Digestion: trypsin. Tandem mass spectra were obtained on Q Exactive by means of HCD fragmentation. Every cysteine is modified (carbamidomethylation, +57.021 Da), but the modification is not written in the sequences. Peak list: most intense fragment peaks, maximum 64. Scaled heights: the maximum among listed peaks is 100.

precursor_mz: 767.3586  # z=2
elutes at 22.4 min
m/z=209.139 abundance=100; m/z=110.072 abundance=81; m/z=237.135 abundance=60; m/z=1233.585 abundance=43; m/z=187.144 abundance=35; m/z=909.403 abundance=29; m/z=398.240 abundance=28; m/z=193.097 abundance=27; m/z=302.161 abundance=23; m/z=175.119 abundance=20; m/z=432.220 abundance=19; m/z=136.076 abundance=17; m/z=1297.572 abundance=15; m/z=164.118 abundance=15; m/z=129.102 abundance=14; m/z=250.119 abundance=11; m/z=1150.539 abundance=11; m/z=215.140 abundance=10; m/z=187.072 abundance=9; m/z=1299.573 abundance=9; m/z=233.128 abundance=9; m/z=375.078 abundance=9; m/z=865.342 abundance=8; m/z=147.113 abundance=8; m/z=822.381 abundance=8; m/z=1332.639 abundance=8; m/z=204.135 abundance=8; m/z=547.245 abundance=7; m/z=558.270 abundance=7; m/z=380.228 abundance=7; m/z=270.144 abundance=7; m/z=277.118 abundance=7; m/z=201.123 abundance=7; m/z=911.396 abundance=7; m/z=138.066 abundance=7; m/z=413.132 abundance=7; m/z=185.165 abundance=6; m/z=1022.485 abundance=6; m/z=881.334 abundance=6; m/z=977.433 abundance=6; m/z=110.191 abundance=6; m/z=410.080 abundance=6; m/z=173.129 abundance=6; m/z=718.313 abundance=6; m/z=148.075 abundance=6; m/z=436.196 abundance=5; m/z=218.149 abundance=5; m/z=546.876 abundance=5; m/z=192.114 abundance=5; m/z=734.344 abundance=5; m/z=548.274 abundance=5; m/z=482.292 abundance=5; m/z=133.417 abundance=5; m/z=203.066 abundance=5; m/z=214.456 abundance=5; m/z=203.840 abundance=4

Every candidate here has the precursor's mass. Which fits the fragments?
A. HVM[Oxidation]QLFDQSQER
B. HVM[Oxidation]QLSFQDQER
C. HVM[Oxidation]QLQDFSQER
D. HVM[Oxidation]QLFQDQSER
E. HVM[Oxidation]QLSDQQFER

The answer is B. Matched fragment ions of the b and y series: 7 for A, 9 for B, 7 for C, 6 for D and 7 for E.

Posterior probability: 0.99
Explained peaks: 175.119 -> y(1) | 432.220 -> y(3) | 547.245 -> y(4) | 822.381 -> y(6) | 909.403 -> y(7) | 1022.485 -> y(8) | 1150.539 -> y(9) | 1297.572 -> y(10) | 237.135 -> b(2) | 1233.585 -> y(10)-64 | 209.139 -> a(2) | 173.129 -> int(LS-28) | 201.123 -> int(LS) | 110.072 -> imm(H)